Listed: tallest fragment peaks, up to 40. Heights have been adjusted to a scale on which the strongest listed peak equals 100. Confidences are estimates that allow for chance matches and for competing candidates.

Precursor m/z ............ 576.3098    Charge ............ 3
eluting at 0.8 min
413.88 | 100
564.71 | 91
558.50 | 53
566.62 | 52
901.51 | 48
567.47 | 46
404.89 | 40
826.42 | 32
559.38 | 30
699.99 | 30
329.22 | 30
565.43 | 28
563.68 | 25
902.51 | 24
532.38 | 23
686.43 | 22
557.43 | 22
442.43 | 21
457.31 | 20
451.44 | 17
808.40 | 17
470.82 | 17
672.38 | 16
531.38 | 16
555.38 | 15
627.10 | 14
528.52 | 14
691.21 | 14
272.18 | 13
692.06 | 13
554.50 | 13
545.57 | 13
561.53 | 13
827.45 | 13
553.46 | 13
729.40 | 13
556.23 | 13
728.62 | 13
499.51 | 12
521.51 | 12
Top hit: KPSFLITNPGSQQGPR, 0.99
Chemical formula: C76H123N23O23; Share of listed intensity explained: 49%; Bond coverage: 8 of 15; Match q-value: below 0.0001; Precursor neutral mass: 1725.908 Da; Order not fixed by the main ion series: K1-I6, S11-Q12, P15-R16
Peak identities: 272.18 y2, 329.22 y3, 413.88 y8^2+, 442.43 b8-H2O^2+, 451.44 b8^2+, 457.31 y4, 470.82 y9^2+, 521.51 y10^2+, 528.52 b10^2+, 555.38 b5-H2O, 627.10 b12-H2O^2+, 672.38 y6, 686.43 b6, 699.99 b13^2+, 728.62 b14^2+, 729.40 y7, 808.40 y8-H2O, 826.42 y8, 827.45 y8 M+1, 901.51 b8, 902.51 b8 M+1

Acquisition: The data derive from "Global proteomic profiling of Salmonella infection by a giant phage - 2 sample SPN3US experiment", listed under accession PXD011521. Proteolysis was carried out with trypsin. Note that the instrument was LTQ Orbitrap Velos. Fragment masses are of low resolution, good to about 0.5 m/z.